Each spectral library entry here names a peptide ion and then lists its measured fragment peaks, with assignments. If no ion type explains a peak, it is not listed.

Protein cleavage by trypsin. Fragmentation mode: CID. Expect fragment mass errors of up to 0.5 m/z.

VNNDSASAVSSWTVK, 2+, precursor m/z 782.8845
533.38	17	y4
707.39	100	y6
708.56	23	y6 iso1
741.11	8	b8-18
773.69	40	prec-18^2
806.38	26	y7
841.35	13	b9-17
858.23	25	b9
859.21	8	b9 iso1
877.43	10	y8
964.44	37	y9
1035.39	17	y10
1122.28	11	y11
1218.39	12	b12
1220.49	8	y12-17
1351.47	10	y13
1418.45	19	b14
Estimated probability: 99%

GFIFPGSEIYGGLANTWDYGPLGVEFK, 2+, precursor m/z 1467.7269
835.47	5	b8
846.54	13	y8
948.62	8	b9
1009.64	19	y9
1010.69	6	y9 iso1
1124.67	11	y10
1125.67	6	y10 iso1
1226.89	12	y23-18^2
1236.02	100	y23^2
1309.44	36	y24^2
1320.76	5	b13-18
1338.80	6	b13
1409.71	10	b14
1411.79	22	y12
1412.79	8	y12 iso1
1508.82	5	y13-17
1525.79	7	y13
1596.89	21	y14
1597.89	10	y14 iso1
1710.11	7	y15
1767.05	9	y16
1768.06	9	y16 iso1
1823.97	18	y17
1824.90	17	y17 iso1
1926.00	9	b18
1986.98	20	y18
1987.87	13	y18 iso1
Estimated probability: 99%

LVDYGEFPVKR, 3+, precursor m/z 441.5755
185.12	7	a2
213.05	5	b2
323.81	4	y5^2
328.23	1	b3
416.81	4	y7^2
498.41	7	y8^2
555.96	100	y9^2
605.54	8	y10^2
Estimated probability: 98%

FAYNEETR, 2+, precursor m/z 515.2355
191.02	12	a2
219.04	19	b2
276.09	10	y2
382.18	6	b3
405.22	15	y3
406.19	22	y6^2
479.21	4	b4-17
496.34	11	b4
506.37	24	prec-18^2
534.23	14	y4
608.23	5	b5-17
625.19	4	b5
630.31	3	y5-18
648.28	37	y5
737.30	3	b6-17
754.30	4	b6
794.31	4	y6-17
811.37	100	y6
812.39	8	y6 iso1
838.40	3	b7-17
882.41	17	y7
883.39	5	y7 iso1
Estimated probability: 99%